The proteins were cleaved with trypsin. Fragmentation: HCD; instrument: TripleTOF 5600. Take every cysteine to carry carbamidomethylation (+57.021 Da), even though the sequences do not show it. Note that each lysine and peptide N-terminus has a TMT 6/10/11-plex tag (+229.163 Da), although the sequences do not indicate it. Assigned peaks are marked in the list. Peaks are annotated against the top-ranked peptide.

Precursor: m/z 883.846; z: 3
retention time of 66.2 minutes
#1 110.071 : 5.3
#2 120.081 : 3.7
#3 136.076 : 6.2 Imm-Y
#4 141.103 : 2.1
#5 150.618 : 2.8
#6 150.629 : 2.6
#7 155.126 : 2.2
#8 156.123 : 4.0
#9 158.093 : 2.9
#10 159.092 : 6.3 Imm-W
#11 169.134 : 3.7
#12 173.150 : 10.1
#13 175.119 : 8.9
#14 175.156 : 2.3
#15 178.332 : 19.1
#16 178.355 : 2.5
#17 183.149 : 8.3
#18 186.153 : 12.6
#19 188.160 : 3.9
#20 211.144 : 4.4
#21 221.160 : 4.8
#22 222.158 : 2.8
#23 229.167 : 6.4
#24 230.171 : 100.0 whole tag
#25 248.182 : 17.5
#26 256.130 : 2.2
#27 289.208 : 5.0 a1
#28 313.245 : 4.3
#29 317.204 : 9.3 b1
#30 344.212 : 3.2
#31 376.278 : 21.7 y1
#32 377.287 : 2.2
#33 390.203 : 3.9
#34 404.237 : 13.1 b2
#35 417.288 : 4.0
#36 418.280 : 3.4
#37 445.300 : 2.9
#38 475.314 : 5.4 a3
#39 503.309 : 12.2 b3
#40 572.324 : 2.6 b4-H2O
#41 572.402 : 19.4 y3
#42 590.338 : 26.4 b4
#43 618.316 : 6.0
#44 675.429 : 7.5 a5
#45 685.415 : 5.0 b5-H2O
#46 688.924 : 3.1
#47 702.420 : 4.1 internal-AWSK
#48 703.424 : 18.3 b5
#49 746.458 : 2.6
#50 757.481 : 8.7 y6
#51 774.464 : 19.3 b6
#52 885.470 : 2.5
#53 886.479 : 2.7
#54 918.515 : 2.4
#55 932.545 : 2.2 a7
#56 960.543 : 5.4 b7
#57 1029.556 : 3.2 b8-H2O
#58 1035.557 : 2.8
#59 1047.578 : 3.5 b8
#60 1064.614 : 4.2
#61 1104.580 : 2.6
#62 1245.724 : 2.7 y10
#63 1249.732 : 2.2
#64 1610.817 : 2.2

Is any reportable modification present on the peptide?
Modifications to report: none.

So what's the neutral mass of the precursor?
The calculation (m/z − 1.00728) × 3 returns 2648.516 Da.

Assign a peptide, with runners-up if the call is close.
SSVSLAWSKPIYDGGAPVK
Certainty: 99%

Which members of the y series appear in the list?
y1, y3, y6 and y10.